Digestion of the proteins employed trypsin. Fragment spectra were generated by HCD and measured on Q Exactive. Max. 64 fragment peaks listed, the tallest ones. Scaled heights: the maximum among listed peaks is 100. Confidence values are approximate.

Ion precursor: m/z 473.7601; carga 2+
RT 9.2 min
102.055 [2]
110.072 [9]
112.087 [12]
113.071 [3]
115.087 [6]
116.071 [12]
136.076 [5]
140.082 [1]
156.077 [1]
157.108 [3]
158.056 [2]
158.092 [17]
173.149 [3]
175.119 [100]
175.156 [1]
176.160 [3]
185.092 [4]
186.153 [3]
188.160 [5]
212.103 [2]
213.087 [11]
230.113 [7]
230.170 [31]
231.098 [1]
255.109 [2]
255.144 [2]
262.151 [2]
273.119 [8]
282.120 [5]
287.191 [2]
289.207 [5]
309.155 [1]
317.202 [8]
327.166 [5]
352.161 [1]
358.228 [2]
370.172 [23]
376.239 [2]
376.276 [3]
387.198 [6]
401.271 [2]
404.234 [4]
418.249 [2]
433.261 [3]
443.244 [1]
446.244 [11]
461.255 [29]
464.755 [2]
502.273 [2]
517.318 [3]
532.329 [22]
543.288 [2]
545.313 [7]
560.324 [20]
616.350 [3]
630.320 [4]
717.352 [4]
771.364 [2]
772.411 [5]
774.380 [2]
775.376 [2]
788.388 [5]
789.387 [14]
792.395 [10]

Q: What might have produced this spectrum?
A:
#1 (tmt)-SSGVPDR - 95%

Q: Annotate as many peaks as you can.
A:
* 112.087 = Imm-R-NH3
* 157.108 = y1-H2O
* 158.092 = y1-NH3
* 175.119 = y1
* 185.092 = internal PD-CO
* 213.087 = internal PD
* 230.170 = intact tag
* 273.119 = y2-NH3
* 289.207 = a1
* 317.202 = b1
* 370.172 = y3-NH3
* 376.239 = a2
* 387.198 = y3
* 404.234 = b2
* 433.261 = a3
* 443.244 = b3-H2O
* 461.255 = b3
* 464.755 = precursor-H2O 2+
* 532.329 = a4
* 543.288 = y5
* 560.324 = b4
* 630.320 = y6
* 772.411 = b6

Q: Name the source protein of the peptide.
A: Immunoglobulin lambda variable 8-61 (IGLV8-61, A0A075B6I0), residues 81 to 87.

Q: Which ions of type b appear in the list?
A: b1, b2, b3, b4 and b6.

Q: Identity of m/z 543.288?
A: The peak at m/z 543.288 is the ion y5, which here means the last 5 residues (GVPDR), charge 1+.